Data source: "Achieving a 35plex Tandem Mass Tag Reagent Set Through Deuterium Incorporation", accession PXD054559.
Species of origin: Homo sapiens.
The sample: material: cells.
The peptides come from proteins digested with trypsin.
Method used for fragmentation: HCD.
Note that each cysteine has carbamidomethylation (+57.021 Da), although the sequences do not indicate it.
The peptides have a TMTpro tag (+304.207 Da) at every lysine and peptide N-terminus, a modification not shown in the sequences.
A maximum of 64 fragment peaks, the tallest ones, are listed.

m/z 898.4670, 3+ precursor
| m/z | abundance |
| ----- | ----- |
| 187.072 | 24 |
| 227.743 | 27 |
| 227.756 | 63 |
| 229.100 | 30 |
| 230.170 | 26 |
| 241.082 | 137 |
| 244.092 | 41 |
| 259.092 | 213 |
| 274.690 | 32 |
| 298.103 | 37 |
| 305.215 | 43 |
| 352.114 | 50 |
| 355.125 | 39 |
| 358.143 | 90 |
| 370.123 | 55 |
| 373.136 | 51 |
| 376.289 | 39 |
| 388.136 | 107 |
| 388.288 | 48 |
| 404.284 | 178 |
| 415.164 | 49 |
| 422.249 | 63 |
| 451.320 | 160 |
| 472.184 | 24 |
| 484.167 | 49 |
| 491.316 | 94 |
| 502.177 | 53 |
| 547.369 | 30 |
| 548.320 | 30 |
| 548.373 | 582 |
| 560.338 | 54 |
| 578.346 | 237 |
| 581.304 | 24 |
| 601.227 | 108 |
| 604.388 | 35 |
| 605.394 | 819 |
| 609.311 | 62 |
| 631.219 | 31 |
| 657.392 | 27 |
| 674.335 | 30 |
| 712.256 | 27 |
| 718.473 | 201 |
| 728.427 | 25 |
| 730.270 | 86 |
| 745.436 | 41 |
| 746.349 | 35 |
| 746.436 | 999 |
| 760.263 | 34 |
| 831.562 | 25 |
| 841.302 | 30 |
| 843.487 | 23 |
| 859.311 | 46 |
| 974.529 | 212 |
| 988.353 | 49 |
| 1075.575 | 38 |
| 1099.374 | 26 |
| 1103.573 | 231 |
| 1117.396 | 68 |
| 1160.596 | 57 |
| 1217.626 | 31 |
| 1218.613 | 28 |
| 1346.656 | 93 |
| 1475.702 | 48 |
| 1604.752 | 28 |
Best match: VSSPAPMEGGEEEEELLGPK
Reliability: 99%
Formula: C104[13C]14H191N23[15N]4O41S; Mass error: +1.1 ppm; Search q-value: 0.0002; Source protein: AT-rich interactive domain-containing protein 1A (ARID1A, O14497); Residues: 1753-1772; Species: Homo sapiens; Observed mass: 2692.379 Da
Labelled peaks: 451.320 y1 +K | 548.373 y2 +P | 274.690 y2^2 | 605.394 y3 +G | 718.473 y4 +L | 831.562 y5 +L | 404.284 b1 +V | 491.316 b2 +S | 578.346 b3 +S | 746.436 b5 +PA | 843.487 b6 +P | 974.529 b7 +M | 1103.573 b8 +E | 1160.596 b9 +G | 1217.626 b10 +G | 1346.656 b11 +E | 1475.702 b12 +E | 1604.752 b13 +E | 560.338 b3-H2O | 657.392 b4-H2O | 728.427 b5-H2O | 376.289 a1 | 1075.575 a8 | 187.072 int(EG) | 229.100 int(PM) | 241.082 int(EE-H2O) | 244.092 int(EGG) | 259.092 int(EE) | 358.143 int(PME) | 370.123 int(EEE-H2O) | 373.136 int(EGGE) | 388.136 int(EEE) | 415.164 int(PMEG) | 472.184 int(PMEGG) | 601.227 int(PMEGGE) | 305.215 intact tag